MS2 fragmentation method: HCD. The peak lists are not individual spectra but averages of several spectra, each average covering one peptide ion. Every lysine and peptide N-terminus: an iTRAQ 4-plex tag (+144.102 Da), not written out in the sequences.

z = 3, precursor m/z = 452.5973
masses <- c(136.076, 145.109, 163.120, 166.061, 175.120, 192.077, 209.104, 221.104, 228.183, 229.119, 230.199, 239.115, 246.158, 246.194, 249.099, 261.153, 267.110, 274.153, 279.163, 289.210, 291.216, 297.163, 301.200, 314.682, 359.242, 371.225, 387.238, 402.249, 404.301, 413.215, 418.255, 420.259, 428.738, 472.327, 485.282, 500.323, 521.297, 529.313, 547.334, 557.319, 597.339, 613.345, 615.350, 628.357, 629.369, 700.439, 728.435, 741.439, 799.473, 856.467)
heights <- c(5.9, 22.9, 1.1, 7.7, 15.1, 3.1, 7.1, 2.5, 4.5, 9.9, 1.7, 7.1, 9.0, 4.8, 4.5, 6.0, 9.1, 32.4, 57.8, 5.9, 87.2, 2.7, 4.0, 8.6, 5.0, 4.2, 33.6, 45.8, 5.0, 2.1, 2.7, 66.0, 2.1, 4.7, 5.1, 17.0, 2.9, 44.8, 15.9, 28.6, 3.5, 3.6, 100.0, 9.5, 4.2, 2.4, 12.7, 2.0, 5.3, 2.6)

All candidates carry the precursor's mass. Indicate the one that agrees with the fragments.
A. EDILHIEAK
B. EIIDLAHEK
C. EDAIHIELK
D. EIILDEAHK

B; EIIDLAHEK.

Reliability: firm
Peaks accounted for:
m/z 291.216: y1+ +K
m/z 420.259: y2+ +E
m/z 557.319: y3+ +H
m/z 279.163: y3++
m/z 628.357: y4+ +A
m/z 314.682: y4++
m/z 741.439: y5+ +L
m/z 371.225: y5++
m/z 856.467: y6+ +D
m/z 428.738: y6++
m/z 485.282: y7++ +I
m/z 274.153: b1+ +E
m/z 387.238: b2+ +I
m/z 500.323: b3+ +I
m/z 615.350: b4+ +D
m/z 728.435: b5+ +L
m/z 799.473: b6+ +A
m/z 402.249: y2-H2O+
m/z 597.339: b4-H2O+
m/z 246.158: a1+
m/z 359.242: a2+
m/z 472.327: a3+
m/z 700.439: a5+
m/z 209.104: internal-AH
m/z 229.119: internal-ID
m/z 239.115: internal-HE-CO
m/z 249.099: internal-HE-H2O
m/z 267.110: internal-HE
m/z 145.109: intact tag
m/z 629.369: y4+ isotope